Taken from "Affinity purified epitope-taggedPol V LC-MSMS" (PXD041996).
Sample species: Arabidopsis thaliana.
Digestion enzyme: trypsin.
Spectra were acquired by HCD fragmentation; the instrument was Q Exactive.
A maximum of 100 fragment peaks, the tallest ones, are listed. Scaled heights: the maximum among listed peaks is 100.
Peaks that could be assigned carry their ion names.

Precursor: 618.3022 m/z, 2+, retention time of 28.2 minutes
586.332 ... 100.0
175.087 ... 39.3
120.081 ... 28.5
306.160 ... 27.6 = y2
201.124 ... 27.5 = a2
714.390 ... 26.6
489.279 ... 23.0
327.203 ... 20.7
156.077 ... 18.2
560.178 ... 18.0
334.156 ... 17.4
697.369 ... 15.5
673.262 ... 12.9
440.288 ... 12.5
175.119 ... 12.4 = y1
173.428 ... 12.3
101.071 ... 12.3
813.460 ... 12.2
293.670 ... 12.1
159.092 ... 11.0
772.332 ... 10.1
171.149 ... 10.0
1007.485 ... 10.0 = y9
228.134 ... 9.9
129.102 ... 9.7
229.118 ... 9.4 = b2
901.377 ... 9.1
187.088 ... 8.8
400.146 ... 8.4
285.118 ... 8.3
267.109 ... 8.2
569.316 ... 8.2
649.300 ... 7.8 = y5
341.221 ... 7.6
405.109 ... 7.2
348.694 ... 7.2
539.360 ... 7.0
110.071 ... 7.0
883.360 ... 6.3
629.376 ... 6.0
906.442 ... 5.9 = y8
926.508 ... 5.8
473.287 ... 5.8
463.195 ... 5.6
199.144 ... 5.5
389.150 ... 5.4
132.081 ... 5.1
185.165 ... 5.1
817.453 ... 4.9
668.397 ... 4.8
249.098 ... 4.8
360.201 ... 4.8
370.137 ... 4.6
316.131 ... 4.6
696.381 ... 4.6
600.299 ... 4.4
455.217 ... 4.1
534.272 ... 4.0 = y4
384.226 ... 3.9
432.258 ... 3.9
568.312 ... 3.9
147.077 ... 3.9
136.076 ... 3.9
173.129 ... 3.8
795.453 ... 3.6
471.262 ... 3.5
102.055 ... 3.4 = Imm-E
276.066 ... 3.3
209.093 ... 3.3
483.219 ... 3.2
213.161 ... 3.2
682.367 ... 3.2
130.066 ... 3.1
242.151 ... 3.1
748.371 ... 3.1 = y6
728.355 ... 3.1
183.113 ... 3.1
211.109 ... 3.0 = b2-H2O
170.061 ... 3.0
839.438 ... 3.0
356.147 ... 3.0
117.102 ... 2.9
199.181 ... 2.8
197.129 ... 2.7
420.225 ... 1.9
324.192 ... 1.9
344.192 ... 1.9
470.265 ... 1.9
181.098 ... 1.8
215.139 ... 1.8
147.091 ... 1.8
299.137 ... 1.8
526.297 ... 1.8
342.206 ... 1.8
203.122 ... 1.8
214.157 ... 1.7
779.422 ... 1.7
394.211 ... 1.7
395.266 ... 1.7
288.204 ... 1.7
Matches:
#1 DITGTVDEVMR (confidence 0.90)
Modified residues: none
Chemical formula: C50H86N14O20S
Calculated monoisotopic mass: 1234.5864 Da
Bond coverage: 7 of 10
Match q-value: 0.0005
Residues the ladder does not order: D1-I2, G4-T5, E8-V9